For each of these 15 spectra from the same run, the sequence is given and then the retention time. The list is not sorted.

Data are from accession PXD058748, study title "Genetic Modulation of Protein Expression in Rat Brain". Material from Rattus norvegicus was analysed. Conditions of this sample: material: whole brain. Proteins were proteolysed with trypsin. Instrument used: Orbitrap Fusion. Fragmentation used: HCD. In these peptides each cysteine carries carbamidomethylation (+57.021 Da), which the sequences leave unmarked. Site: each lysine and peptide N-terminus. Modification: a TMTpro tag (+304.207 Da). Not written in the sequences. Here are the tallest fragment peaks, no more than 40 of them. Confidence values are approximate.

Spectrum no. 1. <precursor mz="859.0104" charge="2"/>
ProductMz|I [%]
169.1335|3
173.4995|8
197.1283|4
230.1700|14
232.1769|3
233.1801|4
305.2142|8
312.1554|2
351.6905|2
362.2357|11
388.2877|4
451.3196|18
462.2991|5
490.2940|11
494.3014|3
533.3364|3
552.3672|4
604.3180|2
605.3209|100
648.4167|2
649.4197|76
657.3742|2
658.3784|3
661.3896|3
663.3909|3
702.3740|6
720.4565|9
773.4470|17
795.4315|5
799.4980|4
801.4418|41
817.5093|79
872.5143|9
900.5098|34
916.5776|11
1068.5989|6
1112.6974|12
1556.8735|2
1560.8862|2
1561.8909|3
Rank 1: GQDPVVPAPTK (very strong)
Matched peaks:
451.3196 y1
552.3672 y2
649.4197 y3
720.4565 y4
817.5093 y5
916.5776 y6
1112.6974 y8
362.2357 b1
490.2940 b2
605.3209 b3
702.3740 b4
801.4418 b5
900.5098 b6
1068.5989 b8
799.4980 y5-H2O
462.2991 a2
773.4470 a5
872.5143 a6
169.1335 internal PV-CO
197.1283 internal PV
312.1554 internal DPV
305.2142 intact tag
RT (min): 40.9

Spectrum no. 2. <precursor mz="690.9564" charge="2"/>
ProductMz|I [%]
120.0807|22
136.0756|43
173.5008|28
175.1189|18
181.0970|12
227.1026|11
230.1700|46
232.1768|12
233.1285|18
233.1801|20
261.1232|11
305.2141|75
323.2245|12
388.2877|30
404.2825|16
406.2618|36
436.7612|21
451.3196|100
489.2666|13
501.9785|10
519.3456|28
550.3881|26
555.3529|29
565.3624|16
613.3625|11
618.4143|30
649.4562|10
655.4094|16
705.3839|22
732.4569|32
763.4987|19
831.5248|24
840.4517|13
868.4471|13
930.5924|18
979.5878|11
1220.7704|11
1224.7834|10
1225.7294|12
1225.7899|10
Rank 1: TLVNVVK (very strong)
Matched peaks:
451.3196 y1
550.3881 y2
649.4562 y3
763.4987 y4
406.2618 b1
519.3456 b2
618.4143 b3
732.4569 b4
831.5248 b5
930.5924 b6
305.2141 intact tag
RT (min): 60.2

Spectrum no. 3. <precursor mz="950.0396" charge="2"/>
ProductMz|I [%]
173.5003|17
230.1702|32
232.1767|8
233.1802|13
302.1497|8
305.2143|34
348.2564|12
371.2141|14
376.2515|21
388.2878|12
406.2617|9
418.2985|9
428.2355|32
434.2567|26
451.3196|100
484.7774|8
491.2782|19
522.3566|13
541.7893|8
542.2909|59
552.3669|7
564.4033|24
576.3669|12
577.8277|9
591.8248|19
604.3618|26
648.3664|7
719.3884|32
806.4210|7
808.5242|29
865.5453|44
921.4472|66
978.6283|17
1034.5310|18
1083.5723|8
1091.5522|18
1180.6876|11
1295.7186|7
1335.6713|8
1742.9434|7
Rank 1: EGIDSDIGPFIK (very strong)
Matched peaks:
451.3196 y1
564.4033 y2
808.5242 y4
865.5453 y5
978.6283 y6
1180.6876 y8
1295.7186 y9
648.3664 y9(2+)
434.2567 b1
491.2782 b2
604.3618 b3
719.3884 b4
806.4210 b5
921.4472 b6
1034.5310 b7
1091.5522 b8
1335.6713 b10
406.2617 a1
576.3669 a3
302.1497 internal GPF
305.2143 intact tag
RT (min): 85.4

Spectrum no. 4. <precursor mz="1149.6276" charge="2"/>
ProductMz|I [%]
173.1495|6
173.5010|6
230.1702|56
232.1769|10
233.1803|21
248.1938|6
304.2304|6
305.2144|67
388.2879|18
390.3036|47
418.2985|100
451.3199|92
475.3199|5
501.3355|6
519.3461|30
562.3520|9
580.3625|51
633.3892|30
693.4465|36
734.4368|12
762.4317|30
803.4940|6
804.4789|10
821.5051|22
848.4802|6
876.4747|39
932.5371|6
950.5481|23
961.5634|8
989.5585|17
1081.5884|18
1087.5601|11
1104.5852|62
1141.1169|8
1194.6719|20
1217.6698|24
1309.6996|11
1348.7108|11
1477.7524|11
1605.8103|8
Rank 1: LTNENLDLMEQLEK (very strong)
Matched peaks:
451.3199 y1
580.3625 y2
693.4465 y3
821.5051 y4
950.5481 y5
1081.5884 y6
1194.6719 y7
1309.6996 y8
418.2985 b1
519.3461 b2
633.3892 b3
762.4317 b4
876.4747 b5
989.5585 b6
1104.5852 b7
1217.6698 b8
1348.7108 b9
1477.7524 b10
1605.8103 b11
562.3520 y2-H2O
803.4940 y4-H2O
804.4789 y4-NH3
932.5371 y5-H2O
501.3355 b2-H2O
1087.5601 b7-NH3
390.3036 a1
734.4368 a4
848.4802 a5
961.5634 a6
1141.1169 parent-NH3(2+)
305.2144 intact tag
RT (min): 92.0

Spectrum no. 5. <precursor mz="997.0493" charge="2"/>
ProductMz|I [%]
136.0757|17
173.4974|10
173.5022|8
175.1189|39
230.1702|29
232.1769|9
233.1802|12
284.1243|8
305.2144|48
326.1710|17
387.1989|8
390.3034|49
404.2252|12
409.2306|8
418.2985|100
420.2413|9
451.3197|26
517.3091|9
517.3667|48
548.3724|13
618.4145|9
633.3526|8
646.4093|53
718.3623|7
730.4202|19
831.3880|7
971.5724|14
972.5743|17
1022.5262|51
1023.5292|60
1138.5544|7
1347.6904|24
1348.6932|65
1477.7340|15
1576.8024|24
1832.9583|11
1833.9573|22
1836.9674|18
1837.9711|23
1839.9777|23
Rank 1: LVEPLDYENVITQR (very strong)
Matched peaks:
175.1189 y1
404.2252 y3
517.3091 y4
730.4202 y6
1022.5262 y8
1347.6904 y11
418.2985 b1
517.3667 b2
646.4093 b3
971.5724 b6
387.1989 y3-NH3
390.3034 a1
618.4145 a3
326.1710 internal VEP
136.0757 immonium Y
305.2144 intact tag
972.5743 b6 13C
1023.5292 y8 13C
RT (min): 89.2

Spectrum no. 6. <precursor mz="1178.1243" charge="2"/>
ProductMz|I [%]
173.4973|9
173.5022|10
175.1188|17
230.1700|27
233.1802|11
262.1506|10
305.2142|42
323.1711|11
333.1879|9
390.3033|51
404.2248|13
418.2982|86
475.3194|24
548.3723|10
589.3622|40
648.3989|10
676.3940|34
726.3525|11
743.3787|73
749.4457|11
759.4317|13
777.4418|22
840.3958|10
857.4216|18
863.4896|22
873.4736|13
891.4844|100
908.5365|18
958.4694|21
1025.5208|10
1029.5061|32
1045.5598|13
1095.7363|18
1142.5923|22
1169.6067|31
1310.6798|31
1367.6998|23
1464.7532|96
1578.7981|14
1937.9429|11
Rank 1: IGNSTNPGPALATNPQNAASR (very strong)
Matched peaks:
175.1188 y1
262.1506 y2
333.1879 y3
404.2248 y4
743.3787 y7
857.4216 y8
958.4694 y9
1029.5061 y10
1310.6798 y13
1367.6998 y14
1464.7532 y15
1578.7981 y16
1937.9429 y20
418.2982 b1
475.3194 b2
589.3622 b3
676.3940 b4
777.4418 b5
891.4844 b6
1045.5598 b8
726.3525 y7-NH3
840.3958 y8-NH3
759.4317 b5-H2O
873.4736 b6-H2O
390.3033 a1
648.3989 a4
749.4457 a5
863.4896 a6
1169.6067 parent-NH3(2+)
323.1711 internal PGPA
305.2142 intact tag
RT (min): 40.3

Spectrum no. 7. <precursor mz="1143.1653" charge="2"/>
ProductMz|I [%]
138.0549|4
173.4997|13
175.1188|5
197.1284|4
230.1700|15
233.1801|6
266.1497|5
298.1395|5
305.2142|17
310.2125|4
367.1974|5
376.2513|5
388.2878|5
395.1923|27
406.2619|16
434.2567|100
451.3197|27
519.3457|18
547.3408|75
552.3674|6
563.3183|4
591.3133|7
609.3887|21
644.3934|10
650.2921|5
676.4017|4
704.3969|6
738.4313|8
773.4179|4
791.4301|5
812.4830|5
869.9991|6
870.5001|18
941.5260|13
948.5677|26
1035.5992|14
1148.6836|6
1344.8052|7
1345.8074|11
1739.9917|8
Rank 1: ELPPAEPVLSPLEGTK (very strong)
Matched peaks:
451.3197 y1
552.3674 y2
609.3887 y3
738.4313 y4
948.5677 y6
1035.5992 y7
1148.6836 y8
1344.8052 y10
869.9991 y14(2+)
434.2567 b1
547.3408 b2
644.3934 b3
812.4830 b5
941.5260 b6
406.2619 a1
519.3457 a2
197.1284 internal PV
266.1497 internal PPA
298.1395 internal PAE
310.2125 internal PVL
395.1923 internal PPAE
591.3133 internal PPAEPV
305.2142 intact tag
1345.8074 y10 13C
RT (min): 89.0

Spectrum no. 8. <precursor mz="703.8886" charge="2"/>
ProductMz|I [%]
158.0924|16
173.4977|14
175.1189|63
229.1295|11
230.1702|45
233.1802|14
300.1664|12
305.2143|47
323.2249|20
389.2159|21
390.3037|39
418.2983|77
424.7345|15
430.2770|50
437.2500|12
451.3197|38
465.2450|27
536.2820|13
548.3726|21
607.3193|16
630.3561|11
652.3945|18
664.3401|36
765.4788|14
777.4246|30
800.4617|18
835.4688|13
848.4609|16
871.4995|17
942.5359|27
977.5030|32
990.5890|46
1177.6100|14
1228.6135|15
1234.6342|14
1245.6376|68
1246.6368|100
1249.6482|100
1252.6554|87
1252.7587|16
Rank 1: CAAGLAELAAR (very strong)
Matched peaks:
175.1189 y1
430.2770 y4
630.3561 y6
800.4617 y8
871.4995 y9
942.5359 y10
465.2450 b1
536.2820 b2
607.3193 b3
664.3401 b4
777.4246 b5
848.4609 b6
977.5030 b7
158.0924 y1-NH3
229.1295 y2-NH3
300.1664 y3-NH3
437.2500 a1
305.2143 intact tag
RT (min): 54.5

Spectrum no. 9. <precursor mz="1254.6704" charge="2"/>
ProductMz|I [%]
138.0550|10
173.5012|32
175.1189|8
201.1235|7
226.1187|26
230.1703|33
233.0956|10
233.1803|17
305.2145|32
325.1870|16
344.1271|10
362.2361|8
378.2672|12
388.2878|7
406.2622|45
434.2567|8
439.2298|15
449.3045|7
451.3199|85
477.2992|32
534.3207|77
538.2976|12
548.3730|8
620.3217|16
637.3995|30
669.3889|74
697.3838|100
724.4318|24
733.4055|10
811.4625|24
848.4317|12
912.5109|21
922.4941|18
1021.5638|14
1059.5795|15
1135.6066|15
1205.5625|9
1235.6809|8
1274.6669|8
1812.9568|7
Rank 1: TAGYPQVNVTNFTSSWK (very strong)
Matched peaks:
451.3199 y1
637.3995 y2
724.4318 y3
811.4625 y4
912.5109 y5
1059.5795 y6
1274.6669 y8
406.2622 b1
477.2992 b2
534.3207 b3
697.3838 b4
922.4941 b6
1021.5638 b7
1135.6066 b8
378.2672 a1
449.3045 a2
669.3889 a4
201.1235 internal VT
226.1187 internal PQ
325.1870 internal PQV
439.2298 internal PQVN
538.2976 internal PQVNV
305.2145 intact tag
RT (min): 90.5

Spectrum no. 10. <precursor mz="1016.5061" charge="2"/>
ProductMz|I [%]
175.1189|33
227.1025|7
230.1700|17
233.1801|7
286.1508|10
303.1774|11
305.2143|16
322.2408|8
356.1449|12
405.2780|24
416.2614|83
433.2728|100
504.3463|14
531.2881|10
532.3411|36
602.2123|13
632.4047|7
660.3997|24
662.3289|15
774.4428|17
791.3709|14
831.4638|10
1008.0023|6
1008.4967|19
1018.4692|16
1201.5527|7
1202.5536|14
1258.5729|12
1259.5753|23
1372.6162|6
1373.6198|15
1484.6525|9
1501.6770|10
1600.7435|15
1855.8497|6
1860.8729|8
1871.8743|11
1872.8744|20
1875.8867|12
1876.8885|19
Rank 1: QVQNGPSPEEMDIQR (very strong)
Matched peaks:
175.1189 y1
303.1774 y2
416.2614 y3
531.2881 y4
662.3289 y5
791.3709 y6
1201.5527 y10
1258.5729 y11
1372.6162 y12
433.2728 b1
532.3411 b2
660.3997 b3
774.4428 b4
831.4638 b5
286.1508 y2-NH3
405.2780 a1
504.3463 a2
632.4047 a3
1008.0023 parent-NH3(2+)
227.1025 internal PE
356.1449 internal PEE
602.2123 internal PEEMD
305.2143 intact tag
RT (min): 35.5

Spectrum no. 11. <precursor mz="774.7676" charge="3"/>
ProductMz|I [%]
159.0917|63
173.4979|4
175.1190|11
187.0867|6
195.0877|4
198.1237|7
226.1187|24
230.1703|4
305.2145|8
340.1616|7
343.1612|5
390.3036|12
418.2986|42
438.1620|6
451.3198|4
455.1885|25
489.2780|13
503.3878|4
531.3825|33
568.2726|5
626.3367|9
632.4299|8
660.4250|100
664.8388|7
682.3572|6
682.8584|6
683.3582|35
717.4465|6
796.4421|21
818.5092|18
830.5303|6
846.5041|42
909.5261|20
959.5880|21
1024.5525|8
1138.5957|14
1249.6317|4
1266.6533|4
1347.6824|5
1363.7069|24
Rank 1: LIEWLPQNDLLGHSNIR (very strong)
Matched peaks:
175.1190 y1
489.2780 y4
626.3367 y5
683.3582 y6
796.4421 y7
909.5261 y8
1024.5525 y9
1138.5957 y10
1266.6533 y11
1363.7069 y12
682.3572 y12(2+)
418.2986 b1
531.3825 b2
660.4250 b3
846.5041 b4
959.5880 b5
1249.6317 y11-NH3
390.3036 a1
503.3878 a2
632.4299 a3
818.5092 a4
195.0877 internal GH
198.1237 internal PQ-CO
226.1187 internal PQ
340.1616 internal PQN
343.1612 internal NDL
455.1885 internal PQND
568.2726 internal PQNDL
159.0917 immonium W
305.2145 intact tag
682.8584 y12(2+) 13C
RT (min): 94.0

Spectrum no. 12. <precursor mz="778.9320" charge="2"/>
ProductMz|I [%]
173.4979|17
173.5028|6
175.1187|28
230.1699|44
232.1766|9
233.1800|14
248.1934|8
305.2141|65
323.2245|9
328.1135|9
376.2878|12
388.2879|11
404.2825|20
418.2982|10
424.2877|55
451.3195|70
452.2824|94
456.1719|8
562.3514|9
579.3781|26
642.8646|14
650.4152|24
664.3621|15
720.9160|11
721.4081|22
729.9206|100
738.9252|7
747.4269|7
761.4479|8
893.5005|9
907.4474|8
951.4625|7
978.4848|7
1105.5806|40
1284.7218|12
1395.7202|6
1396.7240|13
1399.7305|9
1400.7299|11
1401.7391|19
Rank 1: FPDDQAQK (very strong)
Matched peaks:
451.3195 y1
579.3781 y2
650.4152 y3
893.5005 y5
1105.5806 y7
452.2824 b1
664.3621 b3
907.4474 b5
978.4848 b6
562.3514 y2-NH3
761.4479 y4-NH3
424.2877 a1
328.1135 internal PDD
456.1719 internal PDDQ
305.2141 intact tag
RT (min): 35.6

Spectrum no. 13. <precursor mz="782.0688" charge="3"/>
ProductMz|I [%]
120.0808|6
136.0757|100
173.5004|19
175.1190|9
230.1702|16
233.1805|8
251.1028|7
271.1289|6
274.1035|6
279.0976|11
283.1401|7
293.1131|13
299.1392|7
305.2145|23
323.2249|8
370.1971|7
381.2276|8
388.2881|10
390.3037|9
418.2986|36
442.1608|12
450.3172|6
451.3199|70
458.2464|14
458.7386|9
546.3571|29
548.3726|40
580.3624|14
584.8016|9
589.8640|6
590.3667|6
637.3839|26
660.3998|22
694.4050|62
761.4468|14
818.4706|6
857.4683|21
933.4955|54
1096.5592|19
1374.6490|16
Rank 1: IQNTGDYYDLYGGEK (very strong)
Matched peaks:
451.3199 y1
580.3624 y2
637.3839 y3
694.4050 y4
857.4683 y5
418.2986 b1
546.3571 b2
660.3998 b3
761.4468 b4
818.4706 b5
933.4955 b6
1096.5592 b7
1374.6490 b9
390.3037 a1
251.1028 internal DY-CO
274.1035 internal TGD
279.0976 internal DY
442.1608 internal DYY
136.0757 immonium Y
305.2145 intact tag
RT (min): 67.9

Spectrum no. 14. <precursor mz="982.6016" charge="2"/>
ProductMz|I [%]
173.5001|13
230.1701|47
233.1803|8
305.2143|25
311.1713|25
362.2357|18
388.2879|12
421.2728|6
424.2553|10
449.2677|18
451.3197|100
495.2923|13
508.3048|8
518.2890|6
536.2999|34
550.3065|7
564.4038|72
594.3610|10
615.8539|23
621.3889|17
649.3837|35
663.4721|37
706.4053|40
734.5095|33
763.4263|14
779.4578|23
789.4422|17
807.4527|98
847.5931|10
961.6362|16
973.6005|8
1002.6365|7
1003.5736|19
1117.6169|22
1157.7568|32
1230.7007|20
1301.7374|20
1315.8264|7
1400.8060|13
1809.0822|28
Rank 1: GSSLGTPVNLAVLK (very strong)
Matched peaks:
451.3197 y1
564.4038 y2
663.4721 y3
734.5095 y4
847.5931 y5
961.6362 y6
1157.7568 y8
1315.8264 y10
362.2357 b1
449.2677 b2
536.2999 b3
649.3837 b4
706.4053 b5
807.4527 b6
1003.5736 b8
1117.6169 b9
1230.7007 b10
1301.7374 b11
1400.8060 b12
621.3889 y9-NH3(2+)
518.2890 b3-H2O
789.4422 b6-H2O
421.2728 a2
508.3048 a3
779.4578 a6
973.6005 parent-H2O(2+)
311.1713 internal PVN
424.2553 internal PVNL
495.2923 internal PVNLA
594.3610 internal PVNLAV
305.2143 intact tag
RT (min): 89.8

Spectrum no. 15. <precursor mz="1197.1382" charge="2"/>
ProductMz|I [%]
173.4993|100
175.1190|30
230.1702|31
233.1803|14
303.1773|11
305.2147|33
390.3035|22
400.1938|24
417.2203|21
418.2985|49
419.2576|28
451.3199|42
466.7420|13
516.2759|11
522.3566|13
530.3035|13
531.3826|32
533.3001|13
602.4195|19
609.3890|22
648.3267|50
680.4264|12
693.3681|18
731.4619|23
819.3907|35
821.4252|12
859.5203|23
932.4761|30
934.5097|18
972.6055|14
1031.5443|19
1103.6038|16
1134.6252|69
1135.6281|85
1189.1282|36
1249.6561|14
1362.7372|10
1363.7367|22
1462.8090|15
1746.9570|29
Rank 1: NNDGNLVIDSLLQYINQR (very strong)
Matched peaks:
175.1190 y1
303.1773 y2
417.2203 y3
530.3035 y4
693.3681 y5
821.4252 y6
934.5097 y7
1134.6252 y9
1249.6561 y10
1362.7372 y11
419.2576 b1
533.3001 b2
648.3267 b3
819.3907 b5
932.4761 b6
1031.5443 b7
400.1938 y3-NH3
516.2759 b2-NH3
305.2147 intact tag
1135.6281 y9 13C
RT (min): 101.4